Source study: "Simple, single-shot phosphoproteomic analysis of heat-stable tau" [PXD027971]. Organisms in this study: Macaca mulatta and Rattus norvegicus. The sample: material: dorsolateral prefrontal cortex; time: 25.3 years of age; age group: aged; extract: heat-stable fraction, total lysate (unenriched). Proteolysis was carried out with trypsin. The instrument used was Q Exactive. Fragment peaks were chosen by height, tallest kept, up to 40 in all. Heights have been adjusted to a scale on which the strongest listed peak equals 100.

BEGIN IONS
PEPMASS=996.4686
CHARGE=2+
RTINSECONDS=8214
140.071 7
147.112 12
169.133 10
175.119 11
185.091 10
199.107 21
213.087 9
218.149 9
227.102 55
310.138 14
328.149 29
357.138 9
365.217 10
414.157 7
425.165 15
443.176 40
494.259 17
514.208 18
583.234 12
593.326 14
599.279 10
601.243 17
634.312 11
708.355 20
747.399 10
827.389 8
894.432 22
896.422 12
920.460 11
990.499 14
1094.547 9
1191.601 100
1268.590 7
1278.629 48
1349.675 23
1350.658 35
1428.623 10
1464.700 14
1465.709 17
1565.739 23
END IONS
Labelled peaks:
147.112: y_1
218.149: y_2
365.217: y_3
494.259: y_4
593.326: y_5
708.355: y_6
894.432: y_7
1094.547: y_9
1191.601: y_10
1278.629: y_11
1349.675: y_12
1464.700: y_13
1565.739: y_14
896.422: y_16++
990.499: y_8-NH3
185.091: int SP
199.107: int PE-CO
227.102: int PE
310.138: int PET-H2O
328.149: int PET
443.176: int PETD
514.208: int PETDA
599.279: int PSLWD
601.243: int PETDAS
1465.709: y_13 13C
Leading candidate: EAPETDASPSLWDVEFAK
Match confidence: confident, 99%
Molecular formula: C89H130N20O32
Precursor error: +3.3 ppm
Share of listed intensity explained: 77%
Bond coverage: 14 of 17
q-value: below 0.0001
Source protein: Small ribosomal subunit protein mS31 (MRPS31, A0A5F7ZWU0)
Location: 291-308
Taxon: Macaca mulatta
Observed mass: 1990.923 Da
Residues the ladder does not order: E1-A2, P3-E4, S10-L11